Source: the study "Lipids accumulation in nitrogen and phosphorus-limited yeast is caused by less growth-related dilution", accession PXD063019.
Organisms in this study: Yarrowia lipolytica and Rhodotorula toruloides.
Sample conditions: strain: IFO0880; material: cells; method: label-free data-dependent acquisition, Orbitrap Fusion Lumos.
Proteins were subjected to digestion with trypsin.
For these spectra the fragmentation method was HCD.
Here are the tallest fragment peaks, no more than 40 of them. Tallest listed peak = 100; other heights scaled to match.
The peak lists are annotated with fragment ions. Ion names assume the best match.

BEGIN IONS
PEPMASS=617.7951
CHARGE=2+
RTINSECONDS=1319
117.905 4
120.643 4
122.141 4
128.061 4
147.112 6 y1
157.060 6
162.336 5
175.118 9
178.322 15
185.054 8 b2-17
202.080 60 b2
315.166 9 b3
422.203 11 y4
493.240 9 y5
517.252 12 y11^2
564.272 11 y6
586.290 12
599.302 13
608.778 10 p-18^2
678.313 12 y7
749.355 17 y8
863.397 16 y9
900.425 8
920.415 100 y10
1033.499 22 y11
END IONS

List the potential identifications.
SNIGNANAAGMSK
Confidence: 0.99

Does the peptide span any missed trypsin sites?
None present.

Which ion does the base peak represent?
The ion y10 accounts for m/z 920.415: the last 10 residues (GNANAAGMSK), charge 1+.